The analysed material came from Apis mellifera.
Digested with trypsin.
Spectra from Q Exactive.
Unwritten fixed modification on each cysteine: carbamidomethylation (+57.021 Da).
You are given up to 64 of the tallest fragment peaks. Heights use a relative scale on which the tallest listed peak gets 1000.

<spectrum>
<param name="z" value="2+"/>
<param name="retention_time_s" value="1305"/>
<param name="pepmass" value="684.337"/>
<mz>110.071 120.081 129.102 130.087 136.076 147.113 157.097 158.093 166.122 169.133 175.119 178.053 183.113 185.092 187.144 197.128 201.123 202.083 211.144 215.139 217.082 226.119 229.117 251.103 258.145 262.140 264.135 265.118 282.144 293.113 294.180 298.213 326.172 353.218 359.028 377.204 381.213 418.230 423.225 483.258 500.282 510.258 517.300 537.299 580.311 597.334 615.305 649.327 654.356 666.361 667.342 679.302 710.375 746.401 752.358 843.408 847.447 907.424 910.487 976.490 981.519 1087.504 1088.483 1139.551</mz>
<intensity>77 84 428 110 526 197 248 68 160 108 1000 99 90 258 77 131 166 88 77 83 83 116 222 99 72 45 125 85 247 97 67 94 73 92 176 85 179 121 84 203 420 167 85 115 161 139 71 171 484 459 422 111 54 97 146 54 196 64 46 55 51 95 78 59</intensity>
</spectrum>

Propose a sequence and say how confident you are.
* LDYETTQVAAEK [99%]

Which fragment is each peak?
  129.10 y1-H2O
  130.09 y1-NH3
  136.08 imm(Y)
  147.11 y1
  201.12 a2
  229.12 b2
  258.15 y2-H2O
  418.23 y4
  517.30 y5
  746.40 y7
  847.45 y8
  976.49 y9
  1139.55 y10

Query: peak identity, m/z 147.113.
m/z 147.113, ion y1, the last residue (K), charge 1+.